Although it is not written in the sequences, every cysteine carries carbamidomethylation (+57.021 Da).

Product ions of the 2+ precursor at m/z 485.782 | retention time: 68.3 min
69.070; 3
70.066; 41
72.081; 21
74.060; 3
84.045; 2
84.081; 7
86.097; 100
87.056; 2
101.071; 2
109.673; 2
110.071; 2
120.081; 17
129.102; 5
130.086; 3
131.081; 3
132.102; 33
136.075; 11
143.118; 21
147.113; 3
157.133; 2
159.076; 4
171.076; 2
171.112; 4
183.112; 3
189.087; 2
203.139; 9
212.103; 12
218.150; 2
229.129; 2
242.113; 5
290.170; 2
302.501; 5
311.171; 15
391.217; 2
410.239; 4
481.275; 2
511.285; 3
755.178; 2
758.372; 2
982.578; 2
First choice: GLPNVVTSAI (prob. 0.99)
Elemental formula: C43H75N11O14
Organism: Homo sapiens
Observed mass: 969.549 Da
Specificity: one end was not made by the enzyme
Residues whose order the peaks leave open: G1-L2, P3-V5
Fragment annotation:
86.097  imm. L/I
70.066  imm. P
132.102  y(1)
72.081  imm. V
143.118  a(2)
311.171  int(PNV)
212.103  int(PN)
203.139  y(2)
159.076  int(SA)
171.112  b(2)
410.239  int(PNVV)
74.060  imm. T
131.081  int(SA-CO)
511.285  int(PNVVT)
481.275  b(5)
171.076  int(TS-H2O)
189.087  int(TS)
290.170  y(3)
87.056  imm. N
391.217  y(4)

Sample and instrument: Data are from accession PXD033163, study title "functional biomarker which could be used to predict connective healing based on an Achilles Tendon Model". Sample from Homo sapiens. The sample: material: Achilles tendon biopsy; clinical group: acute Achilles tendon rupture; method: C18 nanoLC, Q Exactive HF, data-dependent HCD. Digestion enzyme: trypsin. The data were collected using HCD fragmentation.